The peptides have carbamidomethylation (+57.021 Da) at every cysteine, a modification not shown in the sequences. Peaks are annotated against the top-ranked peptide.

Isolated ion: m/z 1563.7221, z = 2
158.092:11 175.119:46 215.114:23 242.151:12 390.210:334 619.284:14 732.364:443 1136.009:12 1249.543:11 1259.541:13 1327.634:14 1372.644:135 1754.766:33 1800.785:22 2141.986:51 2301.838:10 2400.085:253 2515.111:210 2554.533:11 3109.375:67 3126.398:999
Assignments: 175.119 y1 +R; 390.210 y4 +SAG; 619.284 y7 +GGD; 732.364 y8 +L; 1372.644 y15; 2141.986 y23; 2400.085 y25 +EE; 2515.111 y26 +D; 242.151 b2 +LQ; 158.092 y1-NH3; 215.114 y2-NH3; 1249.543 y26-NH3²⁺
Rank 1: LQAALDDEEAGGRPAMEPGNGSLDLGGDSAGR
Assignment confidence: good, 90%
Modifications: none
Formula: C126H204N40O51S
Share of listed intensity explained: 57%
Cleavages seen: 9 of 31
Species: Homo sapiens
Measured neutral mass: 3125.430 Da
Stretches of unproven order: L1-Q2, A3-D6, A10-E17, P18-D24, G26-D28, S29-G31

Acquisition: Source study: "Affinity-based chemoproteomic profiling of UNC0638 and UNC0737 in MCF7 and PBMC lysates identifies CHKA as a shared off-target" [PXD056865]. organism=Homo sapiens. The proteins were cleaved with trypsin. The spectra were recorded on Q Exactive. Where isotope peaks gave a fragment's charge, it was converted to its singly charged m/z.